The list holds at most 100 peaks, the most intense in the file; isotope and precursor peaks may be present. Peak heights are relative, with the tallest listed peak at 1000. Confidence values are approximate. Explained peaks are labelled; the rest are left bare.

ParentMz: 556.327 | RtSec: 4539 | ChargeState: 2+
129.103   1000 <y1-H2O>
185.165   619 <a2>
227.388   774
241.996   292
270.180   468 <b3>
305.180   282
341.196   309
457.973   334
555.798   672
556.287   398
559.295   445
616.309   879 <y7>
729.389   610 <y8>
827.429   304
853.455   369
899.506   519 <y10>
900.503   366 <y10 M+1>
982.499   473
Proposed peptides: {"IVGLLGPNGSGK": "90%"}
Mods: none | Formula: C49H86N14O15 | Matched intensity: 49% | Backbone bonds with an ion: 4 of 11 | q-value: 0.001 | Protein: ABC transporter, ATP-binding protein (SPD_1525, A0A0H2ZN68) | Organism: Streptococcus pneumoniae

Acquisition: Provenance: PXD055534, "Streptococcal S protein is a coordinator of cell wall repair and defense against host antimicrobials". The sample analysed here came from Streptococcus pneumoniae D39. Digestion: trypsin. Acquisition instrument: Orbitrap Exploris 480.